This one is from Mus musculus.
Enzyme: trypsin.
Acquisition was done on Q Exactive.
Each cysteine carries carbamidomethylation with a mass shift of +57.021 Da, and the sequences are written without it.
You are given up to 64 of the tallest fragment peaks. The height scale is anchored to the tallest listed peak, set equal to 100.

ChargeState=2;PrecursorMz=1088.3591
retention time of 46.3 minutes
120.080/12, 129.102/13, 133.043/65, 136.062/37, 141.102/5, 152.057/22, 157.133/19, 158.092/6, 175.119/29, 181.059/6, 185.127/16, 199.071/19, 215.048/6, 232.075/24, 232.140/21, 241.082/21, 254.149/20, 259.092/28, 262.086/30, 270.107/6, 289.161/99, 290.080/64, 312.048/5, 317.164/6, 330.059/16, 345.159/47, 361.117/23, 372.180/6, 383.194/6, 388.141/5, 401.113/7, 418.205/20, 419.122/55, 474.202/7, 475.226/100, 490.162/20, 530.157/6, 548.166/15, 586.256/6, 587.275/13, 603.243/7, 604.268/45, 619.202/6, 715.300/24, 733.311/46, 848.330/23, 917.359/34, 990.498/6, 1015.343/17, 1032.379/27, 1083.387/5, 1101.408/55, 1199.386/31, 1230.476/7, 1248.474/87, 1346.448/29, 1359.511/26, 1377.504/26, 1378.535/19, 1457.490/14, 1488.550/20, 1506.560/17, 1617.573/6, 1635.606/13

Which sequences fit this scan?
IACEEEFS[+79.9663]DS[+79.9663]DEEGEGGR
Confidence: 99%

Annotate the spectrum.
[(120.080, "immonium F"), (133.043, "immonium C(cam)"), (157.133, "a2"), (158.092, "y1-NH3"), (175.119, "y1"), (185.127, "b2"), (232.075, "internal AC"), (232.140, "y2"), (241.082, "internal EE-H2O"), (259.092, "internal EE"), (262.086, "internal CE-CO"), (289.161, "y3"), (290.080, "internal CE"), (317.164, "a3"), (345.159, "b3"), (361.117, "internal ACE"), (401.113, "internal CEE-H2O"), (418.205, "y4"), (419.122, "internal CEE"), (474.202, "b4"), (475.226, "y5"), (490.162, "internal ACEE"), (548.166, "internal CEEE"), (586.256, "y6-H2O"), (603.243, "b5"), (604.268, "y6"), (715.300, "y7-H2O"), (733.311, "y7"), (848.330, "y8"), (917.359, "y9-H3PO4"), (1015.343, "y9"), (1032.379, "y10-H3PO4"), (1199.386, "y11-H3PO4"), (1346.448, "y12-H3PO4")]

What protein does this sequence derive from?
Histone deacetylase 1 (Hdac1, O09106), residues 414 to 431.